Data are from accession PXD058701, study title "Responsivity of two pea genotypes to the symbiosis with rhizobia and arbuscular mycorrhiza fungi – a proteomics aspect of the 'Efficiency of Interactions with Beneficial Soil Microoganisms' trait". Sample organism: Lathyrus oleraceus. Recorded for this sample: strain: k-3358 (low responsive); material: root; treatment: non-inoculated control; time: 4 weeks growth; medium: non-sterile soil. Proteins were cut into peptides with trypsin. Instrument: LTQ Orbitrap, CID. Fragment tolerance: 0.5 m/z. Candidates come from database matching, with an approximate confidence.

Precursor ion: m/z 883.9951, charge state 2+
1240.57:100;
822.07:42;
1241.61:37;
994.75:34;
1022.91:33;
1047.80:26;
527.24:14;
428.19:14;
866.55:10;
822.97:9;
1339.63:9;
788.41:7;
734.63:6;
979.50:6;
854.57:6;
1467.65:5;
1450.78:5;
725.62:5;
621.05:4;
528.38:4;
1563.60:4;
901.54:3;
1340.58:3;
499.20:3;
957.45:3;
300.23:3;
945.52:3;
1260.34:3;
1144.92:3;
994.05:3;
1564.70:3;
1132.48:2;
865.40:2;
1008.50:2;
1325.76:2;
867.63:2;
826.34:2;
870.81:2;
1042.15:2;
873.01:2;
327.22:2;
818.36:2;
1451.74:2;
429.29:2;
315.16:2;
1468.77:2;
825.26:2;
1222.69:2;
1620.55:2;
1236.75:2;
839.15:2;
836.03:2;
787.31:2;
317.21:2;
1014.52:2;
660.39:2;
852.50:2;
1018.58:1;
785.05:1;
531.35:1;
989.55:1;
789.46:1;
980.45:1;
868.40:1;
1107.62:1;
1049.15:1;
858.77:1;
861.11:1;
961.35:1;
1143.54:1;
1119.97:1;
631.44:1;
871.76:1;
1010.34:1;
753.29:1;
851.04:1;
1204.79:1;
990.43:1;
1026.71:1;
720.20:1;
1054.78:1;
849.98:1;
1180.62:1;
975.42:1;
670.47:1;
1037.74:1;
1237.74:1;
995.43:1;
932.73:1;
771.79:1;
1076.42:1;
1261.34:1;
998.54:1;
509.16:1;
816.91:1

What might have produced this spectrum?
LWQVPEILQEDVLGK
Conf.: high, 90%

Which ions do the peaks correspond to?
428.19 (b3), 429.29 (b3 isotope), 499.20 (a4), 527.24 (b4), 528.38 (b4 isotope), 621.05 (y11++), 734.63 (y13++), 788.41 (y7), 789.46 (y7 isotope), 818.36 (y14-H2O++), 866.55 (b7), 867.63 (b7 isotope), 901.54 (y8), 979.50 (b8), 980.45 (b8 isotope), 1240.57 (y11), 1241.61 (y11 isotope), 1339.63 (y12), 1340.58 (y12 isotope), 1467.65 (y13), 1468.77 (y13 isotope), 1563.60 (b13), 1564.70 (b13 isotope)

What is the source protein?
NAD(P)H dehydrogenase (quinone) (KIW84_056967, A0A9D5AM52, Pisum sativum), residues 98 to 112.